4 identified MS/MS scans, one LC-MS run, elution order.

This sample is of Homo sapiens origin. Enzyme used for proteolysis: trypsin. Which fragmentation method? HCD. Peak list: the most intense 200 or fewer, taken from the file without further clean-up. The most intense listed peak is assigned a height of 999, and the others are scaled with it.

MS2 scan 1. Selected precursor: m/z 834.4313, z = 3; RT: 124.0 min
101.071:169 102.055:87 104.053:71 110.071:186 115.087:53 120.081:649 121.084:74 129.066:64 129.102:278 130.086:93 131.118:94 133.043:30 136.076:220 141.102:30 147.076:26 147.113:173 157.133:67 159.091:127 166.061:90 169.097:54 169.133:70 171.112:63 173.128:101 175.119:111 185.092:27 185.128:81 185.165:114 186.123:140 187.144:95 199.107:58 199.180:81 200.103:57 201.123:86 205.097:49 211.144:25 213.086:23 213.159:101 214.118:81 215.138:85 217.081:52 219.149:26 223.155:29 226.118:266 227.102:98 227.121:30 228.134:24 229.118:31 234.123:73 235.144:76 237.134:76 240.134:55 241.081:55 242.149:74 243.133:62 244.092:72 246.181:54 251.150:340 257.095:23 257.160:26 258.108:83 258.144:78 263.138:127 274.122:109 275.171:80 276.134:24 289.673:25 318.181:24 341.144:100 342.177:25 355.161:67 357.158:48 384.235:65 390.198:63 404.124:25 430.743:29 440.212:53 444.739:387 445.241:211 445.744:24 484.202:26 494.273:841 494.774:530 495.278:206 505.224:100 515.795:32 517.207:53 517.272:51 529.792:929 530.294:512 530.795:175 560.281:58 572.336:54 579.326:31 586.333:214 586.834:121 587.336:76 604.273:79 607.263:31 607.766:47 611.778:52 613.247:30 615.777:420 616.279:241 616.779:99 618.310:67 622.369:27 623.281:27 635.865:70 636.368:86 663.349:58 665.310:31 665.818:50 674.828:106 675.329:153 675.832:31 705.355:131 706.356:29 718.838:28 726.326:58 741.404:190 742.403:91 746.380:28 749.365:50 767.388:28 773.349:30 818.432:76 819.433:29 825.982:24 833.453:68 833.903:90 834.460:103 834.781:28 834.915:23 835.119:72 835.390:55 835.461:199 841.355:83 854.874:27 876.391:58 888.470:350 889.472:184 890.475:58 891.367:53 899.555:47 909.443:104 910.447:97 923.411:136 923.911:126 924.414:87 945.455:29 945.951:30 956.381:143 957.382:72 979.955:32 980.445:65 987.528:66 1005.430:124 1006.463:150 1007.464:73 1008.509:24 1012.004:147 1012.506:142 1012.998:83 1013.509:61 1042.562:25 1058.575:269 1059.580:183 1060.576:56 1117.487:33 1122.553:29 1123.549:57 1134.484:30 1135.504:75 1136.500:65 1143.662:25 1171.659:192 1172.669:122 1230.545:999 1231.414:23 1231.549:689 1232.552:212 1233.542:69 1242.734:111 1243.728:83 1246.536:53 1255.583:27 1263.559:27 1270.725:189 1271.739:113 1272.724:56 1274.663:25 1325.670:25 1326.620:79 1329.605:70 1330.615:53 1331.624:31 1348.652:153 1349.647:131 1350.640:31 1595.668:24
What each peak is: y1 = 147.113, y2 = 275.171, y3 = 390.198, y4 = 505.224, y5 = 618.310, y7 = 876.391, y8 = 1005.430, y10 = 1230.545, y10(2+) = 615.777, y11 = 1329.605, y11(2+) = 665.310, y18(3+) = 706.356, b3 = 384.235, b5(2+) = 289.673, b6 = 741.404, b7 = 888.470, b7(2+) = 444.739, b8(2+) = 494.273, b9 = 1058.575, b9(2+) = 529.792, b10 = 1171.659, b10(2+) = 586.333, b11 = 1270.725, b11(2+) = 635.865, y1-H2O = 129.102, y1-NH3 = 130.086, y2-H2O = 257.160, y2-NH3 = 258.144, y10-NH3(2+) = 607.263, a10 = 1143.662, a11 = 1242.734, AL-CO internal = 157.133, VA internal = 171.112, AL internal = 185.128, LV-CO internal = 185.165, LD-CO internal = 201.123, IP internal = 211.144, LV internal = 213.159, EL-CO internal = 215.138, PQ internal = 226.118, NI internal = 228.134, LD internal = 229.118, EL internal = 243.133, DQ internal = 244.092, QE internal = 258.108, FVA internal = 318.181, PQE internal = 355.161, PQEE internal = 484.202, PQEEE internal = 613.247, PQEEEL internal = 726.326, imm. Q = 101.071, imm. E = 102.055, imm. F = 120.081, imm. Y = 136.076, imm. F iso1 = 121.084, PQ internal iso1 = 227.121, b7(2+) iso1 = 445.241, b7(2+) iso2 = 445.744, b8(2+) iso1 = 494.774, b8(2+) iso2 = 495.278, b9(2+) iso1 = 530.294, b9(2+) iso2 = 530.795, b10(2+) iso1 = 586.834, b10(2+) iso2 = 587.336, y10-NH3(2+) iso1 = 607.766, y10(2+) iso1 = 616.279, y10(2+) iso2 = 616.779, b11(2+) iso1 = 636.368, y11(2+) iso1 = 665.818, b6 iso1 = 742.403, b7 iso1 = 889.472, b7 iso2 = 890.475, b9 iso1 = 1059.580, b9 iso2 = 1060.576, b10 iso1 = 1172.669, y10 iso1 = 1231.549, y10 iso2 = 1232.552, a11 iso1 = 1243.728, b11 iso1 = 1271.739, y11 iso1 = 1330.615, y11 iso2 = 1331.624
Likeliest peptide: RNIPPYFVALVPQEEELDDQK via the M+1 peak
Assignment confidence: 90%
Protein's organism: Homo sapiens | Neutral mass: 2500.272 Da (M+1 peak)

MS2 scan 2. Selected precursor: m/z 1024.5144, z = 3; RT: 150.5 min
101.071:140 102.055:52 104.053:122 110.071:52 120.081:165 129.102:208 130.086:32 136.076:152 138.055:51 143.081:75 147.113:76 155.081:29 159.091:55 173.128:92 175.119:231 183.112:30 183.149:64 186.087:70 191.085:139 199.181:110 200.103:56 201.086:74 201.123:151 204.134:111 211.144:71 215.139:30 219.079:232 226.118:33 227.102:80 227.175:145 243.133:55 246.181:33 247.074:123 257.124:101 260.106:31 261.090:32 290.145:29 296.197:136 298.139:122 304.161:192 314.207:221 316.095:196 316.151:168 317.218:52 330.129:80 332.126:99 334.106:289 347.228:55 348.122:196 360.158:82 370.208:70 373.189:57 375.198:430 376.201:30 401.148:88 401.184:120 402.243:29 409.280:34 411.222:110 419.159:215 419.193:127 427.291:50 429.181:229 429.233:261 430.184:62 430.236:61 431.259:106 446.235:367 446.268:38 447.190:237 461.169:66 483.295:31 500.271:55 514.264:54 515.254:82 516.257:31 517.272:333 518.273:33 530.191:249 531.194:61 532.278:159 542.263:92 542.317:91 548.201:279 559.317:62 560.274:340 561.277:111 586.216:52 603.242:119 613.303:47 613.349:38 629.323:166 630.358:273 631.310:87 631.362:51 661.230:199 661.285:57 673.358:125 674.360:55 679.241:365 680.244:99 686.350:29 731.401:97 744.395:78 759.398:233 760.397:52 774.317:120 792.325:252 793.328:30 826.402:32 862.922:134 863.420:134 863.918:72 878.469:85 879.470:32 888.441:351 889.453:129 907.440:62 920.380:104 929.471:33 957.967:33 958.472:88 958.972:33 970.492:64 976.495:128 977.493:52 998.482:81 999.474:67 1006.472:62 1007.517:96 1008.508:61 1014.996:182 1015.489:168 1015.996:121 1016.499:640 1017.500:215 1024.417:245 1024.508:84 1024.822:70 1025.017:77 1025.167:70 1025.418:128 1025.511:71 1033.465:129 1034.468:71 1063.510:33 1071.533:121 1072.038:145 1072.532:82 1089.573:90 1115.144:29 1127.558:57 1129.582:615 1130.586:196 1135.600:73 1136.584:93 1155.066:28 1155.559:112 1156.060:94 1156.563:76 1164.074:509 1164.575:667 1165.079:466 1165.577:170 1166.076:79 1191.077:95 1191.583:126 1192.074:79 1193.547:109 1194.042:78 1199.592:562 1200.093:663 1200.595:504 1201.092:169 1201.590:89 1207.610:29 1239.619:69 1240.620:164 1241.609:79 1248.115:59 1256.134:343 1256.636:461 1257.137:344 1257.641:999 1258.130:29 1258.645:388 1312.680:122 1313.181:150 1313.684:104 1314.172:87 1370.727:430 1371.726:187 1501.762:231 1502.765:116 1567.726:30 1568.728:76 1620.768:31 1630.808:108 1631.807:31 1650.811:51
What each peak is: y1 = 147.113, y2 = 204.134, y3 = 317.218, y4 = 431.259, y5 = 559.317, y6 = 630.358, y7 = 731.401, y8 = 878.469, y9 = 1007.517, y10 = 1135.600, y14 = 1650.811, y15(2+) = 907.440, y16(2+) = 957.967, y17(2+) = 1014.996, y18(2+) = 1071.533, y20(2+) = 1164.074, y21(2+) = 1199.592, y22(2+) = 1256.134, y23(2+) = 1312.680, b2 = 247.074, b3 = 334.106, b4 = 447.190, b5 = 560.274, b6 = 673.358, b7 = 744.395, b9 = 929.471, b12 = 1257.641, y1-H2O = 129.102, y1-NH3 = 130.086, y17-NH3(2+) = 1006.472, y20-H2O(2+) = 1155.066, y20-NH3(2+) = 1155.559, y21-NH3(2+) = 1191.077, b3-H2O = 316.095, b4-H2O = 429.181, b5-H2O = 542.263, b12-NH3 = 1240.620, a2 = 219.079, a4 = 419.193, a5 = 532.278, AGQ internal = 257.124, SLL-H2O internal = 296.197, DSL-H2O internal = 298.139, SLL internal = 314.207, DSL internal = 316.151, IAGQ internal = 370.208, SLLI internal = 427.291, DSLL internal = 429.233, imm. Q = 101.071, imm. E = 102.055, imm. M = 104.053, imm. F = 120.081, imm. Y = 136.076, b4-H2O iso1 = 430.184, DSLL internal iso1 = 430.236, b5 iso1 = 561.277, y6 iso1 = 631.362, b6 iso1 = 674.360, y8 iso1 = 879.470, y16(2+) iso1 = 958.472, y16(2+) iso2 = 958.972, y17(2+) iso1 = 1015.489, y17(2+) iso2 = 1015.996, y18(2+) iso1 = 1072.038, y18(2+) iso2 = 1072.532, y20-NH3(2+) iso1 = 1156.060, y20-NH3(2+) iso2 = 1156.563, y20(2+) iso1 = 1164.575, y20(2+) iso2 = 1165.079, y20(2+) iso3 = 1165.577, y21-NH3(2+) iso1 = 1191.583, y21(2+) iso1 = 1200.093, y21(2+) iso2 = 1200.595, y21(2+) iso3 = 1201.092, y22(2+) iso1 = 1256.636, y22(2+) iso2 = 1257.137, b12 iso1 = 1258.645, y23(2+) iso1 = 1313.181, y23(2+) iso2 = 1313.684
Likeliest peptide: MDSLLIAGQINTYC(cam)QNIKEFTAQNLGK via the M+1 peak
Assignment confidence: 90%
Protein's organism: Homo sapiens | Neutral mass: 3070.521 Da (M+1 peak)

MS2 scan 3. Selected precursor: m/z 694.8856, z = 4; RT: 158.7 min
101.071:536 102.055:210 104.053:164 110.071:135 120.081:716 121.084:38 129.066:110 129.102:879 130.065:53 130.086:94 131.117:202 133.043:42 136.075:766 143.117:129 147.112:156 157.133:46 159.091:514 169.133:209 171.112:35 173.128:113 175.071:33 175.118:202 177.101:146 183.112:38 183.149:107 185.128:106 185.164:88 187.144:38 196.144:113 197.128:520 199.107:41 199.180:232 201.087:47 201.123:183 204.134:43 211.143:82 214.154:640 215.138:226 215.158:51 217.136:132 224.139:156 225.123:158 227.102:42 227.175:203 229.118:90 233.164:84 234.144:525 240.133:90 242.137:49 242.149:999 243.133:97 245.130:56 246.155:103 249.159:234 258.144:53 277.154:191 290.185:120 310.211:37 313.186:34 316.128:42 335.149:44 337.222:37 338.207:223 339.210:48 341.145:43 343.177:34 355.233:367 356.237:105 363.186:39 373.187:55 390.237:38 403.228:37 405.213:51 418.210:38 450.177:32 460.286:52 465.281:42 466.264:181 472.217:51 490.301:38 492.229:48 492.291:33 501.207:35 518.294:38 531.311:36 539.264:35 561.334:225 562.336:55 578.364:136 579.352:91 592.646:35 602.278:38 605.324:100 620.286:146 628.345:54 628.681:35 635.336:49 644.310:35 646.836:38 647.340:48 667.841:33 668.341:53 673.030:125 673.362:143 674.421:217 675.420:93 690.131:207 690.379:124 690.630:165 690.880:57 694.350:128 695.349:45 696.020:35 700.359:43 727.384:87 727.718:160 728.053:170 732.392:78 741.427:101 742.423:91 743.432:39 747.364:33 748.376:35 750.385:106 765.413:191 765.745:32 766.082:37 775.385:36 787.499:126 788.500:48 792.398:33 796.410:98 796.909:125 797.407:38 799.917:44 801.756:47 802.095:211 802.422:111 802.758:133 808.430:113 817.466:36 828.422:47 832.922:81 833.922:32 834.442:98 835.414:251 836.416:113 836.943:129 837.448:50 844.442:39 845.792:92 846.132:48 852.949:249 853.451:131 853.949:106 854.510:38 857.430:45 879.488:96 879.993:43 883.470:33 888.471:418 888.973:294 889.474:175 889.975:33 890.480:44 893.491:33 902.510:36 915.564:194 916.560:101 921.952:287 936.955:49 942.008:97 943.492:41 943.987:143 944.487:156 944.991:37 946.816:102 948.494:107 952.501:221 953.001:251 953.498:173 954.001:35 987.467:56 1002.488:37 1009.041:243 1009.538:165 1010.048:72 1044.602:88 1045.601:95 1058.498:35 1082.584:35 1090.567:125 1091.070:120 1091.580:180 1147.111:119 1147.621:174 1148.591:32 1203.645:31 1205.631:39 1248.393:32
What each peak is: y1 = 147.112, y2 = 234.144, y3 = 363.186, y4 = 492.229, y5 = 620.286, y6 = 748.376, y7 = 835.414, y7(2+) = 418.210, y8 = 948.494, y11 = 1205.631, y12(2+) = 667.841, y14(2+) = 796.410, y15(2+) = 852.949, y16(2+) = 888.471, y16(3+) = 592.646, y17(2+) = 952.501, y17(3+) = 635.336, y18(2+) = 1009.041, y18(3+) = 673.030, y19(2+) = 1090.567, y19(3+) = 727.384, y20(2+) = 1147.111, b2 = 242.149, b3 = 355.233, y1-H2O = 129.102, y1-NH3 = 130.086, y5-H2O = 602.278, y15-NH3(2+) = 844.442, y17-H2O(2+) = 943.492, y17-NH3(2+) = 943.987, b2-H2O = 224.139, b2-NH3 = 225.123, b3-H2O = 337.222, b3-NH3 = 338.207, b4-H2O = 465.281, b4-NH3 = 466.264, b5-H2O = 578.364, b5-NH3 = 579.352, b6-H2O = 741.427, b7-H2O = 854.510, a1 = 101.071, a2 = 214.154, p-H2O(4+) = 690.131, p-NH3(4+) = 690.379, AL-CO internal = 157.133, SL-CO internal = 173.128, SL-H2O internal = 183.112, AL internal = 185.128, LL-CO internal = 199.180, SL internal = 201.123, LE-CO internal = 215.138, LL internal = 227.175, EK-H2O internal = 240.133, LE internal = 243.133, LY-CO internal = 249.159, EK internal = 258.144, LY internal = 277.154, LQA internal = 313.186, LYL internal = 390.237, QLY internal = 405.213, LQLY internal = 518.294, imm. E = 102.055, imm. Y = 136.075, a2 iso1 = 215.158, b3-NH3 iso1 = 339.210, b3 iso1 = 356.237, y12(2+) iso1 = 668.341, y18(3+) iso1 = 673.362, p-NH3(4+) iso1 = 690.630, p-NH3(4+) iso2 = 690.880, y19(3+) iso1 = 727.718, y19(3+) iso2 = 728.053, y14(2+) iso1 = 796.909, y14(2+) iso2 = 797.407, y7 iso1 = 836.416, y15(2+) iso1 = 853.451, y15(2+) iso2 = 853.949, y16(2+) iso1 = 888.973, y16(2+) iso2 = 889.474, y16(2+) iso3 = 889.975, y17-NH3(2+) iso1 = 944.487, y17-NH3(2+) iso2 = 944.991, y17(2+) iso1 = 953.001, y17(2+) iso2 = 953.498, y17(2+) iso3 = 954.001, y18(2+) iso1 = 1009.538, y18(2+) iso2 = 1010.048, y19(2+) iso1 = 1091.070, y19(2+) iso2 = 1091.580, y20(2+) iso1 = 1147.621
Likeliest peptide: QLLQLYLQALEKEGSLLSKQEESK via the M+1 peak
Assignment confidence: 90%
Protein's organism: Homo sapiens | Neutral mass: 2775.513 Da (M+1 peak)

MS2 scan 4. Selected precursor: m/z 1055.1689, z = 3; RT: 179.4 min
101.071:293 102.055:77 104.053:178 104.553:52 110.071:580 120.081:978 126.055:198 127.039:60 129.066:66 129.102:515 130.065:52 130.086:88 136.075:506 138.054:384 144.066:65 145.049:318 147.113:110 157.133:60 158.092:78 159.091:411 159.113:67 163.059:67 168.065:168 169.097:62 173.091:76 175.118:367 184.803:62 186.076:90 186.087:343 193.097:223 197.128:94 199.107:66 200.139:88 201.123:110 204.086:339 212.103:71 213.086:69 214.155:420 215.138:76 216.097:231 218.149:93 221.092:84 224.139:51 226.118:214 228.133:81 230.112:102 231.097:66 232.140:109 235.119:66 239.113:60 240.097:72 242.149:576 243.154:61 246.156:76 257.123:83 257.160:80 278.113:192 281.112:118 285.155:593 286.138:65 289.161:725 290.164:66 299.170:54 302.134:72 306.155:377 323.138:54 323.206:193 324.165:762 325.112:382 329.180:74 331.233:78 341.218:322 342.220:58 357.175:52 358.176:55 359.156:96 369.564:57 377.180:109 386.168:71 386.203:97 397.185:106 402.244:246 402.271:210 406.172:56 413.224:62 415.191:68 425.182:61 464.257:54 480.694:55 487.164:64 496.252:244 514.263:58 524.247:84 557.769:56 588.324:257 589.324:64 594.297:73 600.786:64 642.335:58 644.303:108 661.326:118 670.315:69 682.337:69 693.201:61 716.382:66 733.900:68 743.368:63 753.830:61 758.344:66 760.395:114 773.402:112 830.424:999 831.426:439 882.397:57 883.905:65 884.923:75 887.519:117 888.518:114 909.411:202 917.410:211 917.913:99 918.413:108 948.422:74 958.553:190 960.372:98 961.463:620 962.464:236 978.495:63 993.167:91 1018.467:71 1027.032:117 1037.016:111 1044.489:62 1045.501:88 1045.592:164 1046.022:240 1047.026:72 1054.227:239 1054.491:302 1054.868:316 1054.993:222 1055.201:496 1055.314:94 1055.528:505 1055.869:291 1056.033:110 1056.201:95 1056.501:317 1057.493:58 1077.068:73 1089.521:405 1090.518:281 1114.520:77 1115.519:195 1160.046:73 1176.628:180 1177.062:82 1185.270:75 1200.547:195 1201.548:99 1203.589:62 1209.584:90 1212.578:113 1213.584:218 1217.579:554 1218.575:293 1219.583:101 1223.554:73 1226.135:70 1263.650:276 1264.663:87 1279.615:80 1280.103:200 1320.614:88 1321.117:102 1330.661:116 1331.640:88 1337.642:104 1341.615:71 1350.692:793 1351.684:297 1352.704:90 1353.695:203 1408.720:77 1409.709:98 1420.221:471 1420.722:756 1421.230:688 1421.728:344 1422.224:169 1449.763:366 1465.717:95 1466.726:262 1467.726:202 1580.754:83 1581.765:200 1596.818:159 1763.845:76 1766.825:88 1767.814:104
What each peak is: y1 = 175.118, y2 = 232.140, y3 = 289.161, y4 = 402.244, y5 = 588.324, y6 = 716.382, y7 = 773.402, y8 = 830.424, y9 = 961.463, y10 = 1089.521, y11 = 1217.579, y12 = 1330.661, y23(2+) = 1320.614, b2 = 221.092, b3 = 278.113, b4 = 425.182, b5 = 524.247, b7 = 758.344, b16(2+) = 917.410, y1-NH3 = 158.092, y11-NH3 = 1200.547, y11-NH3(2+) = 600.786, a2 = 193.097, a4 = 397.185, a5 = 496.252, LGG internal = 228.133, NAI internal = 299.170, AENA internal = 386.168, imm. Q = 101.071, imm. E = 102.055, imm. M = 104.053, imm. F = 120.081, imm. Y = 136.075, imm. W = 159.091, y3 iso1 = 290.164, y5 iso1 = 589.324, y8 iso1 = 831.426, b16(2+) iso1 = 917.913, b16(2+) iso2 = 918.413, y9 iso1 = 962.464, y10 iso1 = 1090.518, y11-NH3 iso1 = 1201.548, y11 iso1 = 1218.575, y11 iso2 = 1219.583, y23(2+) iso1 = 1321.117
Likeliest peptide: GYGFVSFFNKWDAENAIQQMGGQWLGGR
Assignment confidence: 99%
Protein's organism: Homo sapiens | Neutral mass: 3162.485 Da